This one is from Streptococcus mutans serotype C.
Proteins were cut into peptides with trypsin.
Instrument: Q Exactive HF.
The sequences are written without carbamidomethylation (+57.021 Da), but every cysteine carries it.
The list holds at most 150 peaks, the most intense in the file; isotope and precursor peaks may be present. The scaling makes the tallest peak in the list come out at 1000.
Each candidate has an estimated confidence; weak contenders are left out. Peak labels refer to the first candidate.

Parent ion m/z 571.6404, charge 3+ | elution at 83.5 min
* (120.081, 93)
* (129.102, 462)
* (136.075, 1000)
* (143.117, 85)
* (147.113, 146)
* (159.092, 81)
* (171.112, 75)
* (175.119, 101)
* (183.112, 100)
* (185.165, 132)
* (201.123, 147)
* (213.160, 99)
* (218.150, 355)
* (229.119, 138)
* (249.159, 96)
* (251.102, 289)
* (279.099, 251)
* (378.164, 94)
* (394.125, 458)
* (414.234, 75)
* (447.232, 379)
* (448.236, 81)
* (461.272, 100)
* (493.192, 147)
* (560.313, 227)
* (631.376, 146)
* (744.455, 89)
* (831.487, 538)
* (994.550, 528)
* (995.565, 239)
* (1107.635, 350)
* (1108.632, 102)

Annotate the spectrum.
ion	m/z
y1-H2O	129.102
imm Y	136.075
internal-LG-CO	143.117
y1	147.113
internal-LG	171.112
internal-VL-CO	185.165
a2	201.123
internal-VL	213.160
y2	218.150
b2	229.119
internal-YS	251.102
internal-DY	279.099
internal-DYV	378.164
internal-DDY	394.125
internal-GIKD	414.234
y4	461.272
internal-DDYV	493.192
y6	631.376
y7	744.455
y8	831.487
y9	994.550
y10	1107.635
y10 isotope	1108.632

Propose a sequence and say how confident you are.
1. IDDYVLYSLGIKDAK	near certain, 99%

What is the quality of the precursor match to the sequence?
A theoretical m/z of 571.6417 puts the error at -2.3 ppm.

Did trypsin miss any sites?
Yes; the enzyme missed 1, after K12.

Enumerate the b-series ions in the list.
b2.